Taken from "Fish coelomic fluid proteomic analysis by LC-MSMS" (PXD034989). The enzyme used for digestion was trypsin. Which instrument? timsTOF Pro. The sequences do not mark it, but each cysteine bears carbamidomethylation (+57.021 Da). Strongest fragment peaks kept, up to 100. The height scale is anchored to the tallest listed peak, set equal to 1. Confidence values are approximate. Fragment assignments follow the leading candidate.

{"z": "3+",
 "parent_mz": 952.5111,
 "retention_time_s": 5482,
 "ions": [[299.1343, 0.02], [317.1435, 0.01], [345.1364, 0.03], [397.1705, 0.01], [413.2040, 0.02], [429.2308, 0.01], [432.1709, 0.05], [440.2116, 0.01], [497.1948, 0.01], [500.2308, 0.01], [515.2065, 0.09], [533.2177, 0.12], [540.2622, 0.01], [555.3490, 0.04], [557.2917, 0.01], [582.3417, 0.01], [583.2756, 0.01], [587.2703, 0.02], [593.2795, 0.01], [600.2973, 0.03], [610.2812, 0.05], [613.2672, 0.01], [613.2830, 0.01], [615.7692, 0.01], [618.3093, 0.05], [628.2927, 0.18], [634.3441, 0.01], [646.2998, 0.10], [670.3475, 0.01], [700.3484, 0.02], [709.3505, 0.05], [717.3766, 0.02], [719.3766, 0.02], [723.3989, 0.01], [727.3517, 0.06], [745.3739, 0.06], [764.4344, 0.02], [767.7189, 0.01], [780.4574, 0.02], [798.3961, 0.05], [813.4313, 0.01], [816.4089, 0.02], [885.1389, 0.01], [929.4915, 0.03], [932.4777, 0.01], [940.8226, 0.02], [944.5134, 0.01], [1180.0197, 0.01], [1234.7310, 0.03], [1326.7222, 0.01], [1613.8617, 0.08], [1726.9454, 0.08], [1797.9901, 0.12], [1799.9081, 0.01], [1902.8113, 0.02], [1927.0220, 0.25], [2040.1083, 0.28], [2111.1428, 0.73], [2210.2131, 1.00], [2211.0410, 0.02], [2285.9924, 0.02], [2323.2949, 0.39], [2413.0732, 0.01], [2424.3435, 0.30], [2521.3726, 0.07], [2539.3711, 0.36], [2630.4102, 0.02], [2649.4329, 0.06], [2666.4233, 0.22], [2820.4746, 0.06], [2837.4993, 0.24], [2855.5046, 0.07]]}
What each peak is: y5 555.3490; y7 +PQ 780.4574; y10²⁺ +LNR 582.3417; y11 +A 1234.7310; y14 +SEY 1613.8617; y15 +L 1726.9454; y16 +A 1797.9901; y17 +E 1927.0220; y18 +L 2040.1083; y19 +A 2111.1428; y20 +V 2210.2131; y21 +I 2323.2949; y22 +T 2424.3435; y23 +D 2539.3711; b3 +STQ 317.1435; b4 +D 432.1709; b5 +T 533.2177; b6 +I 646.2998; b7 +V 745.3739; b8 +A 816.4089; b9 +L 929.4915; y23-H2O 2521.3726; y24-H2O 2649.4329; b3-H2O 299.1343; b5-H2O 515.2065; b6-H2O 628.2927; b8-H2O 798.3961; a6 618.3093; a7 717.3766; parent 2855.5046; internal-DTIV 429.2308
Proposed peptide: STQDTIVALEALSEYALNRPQPPITK
Est. probability: 0.99
Elemental formula: C126H207N33O42; Error: +1.3 ppm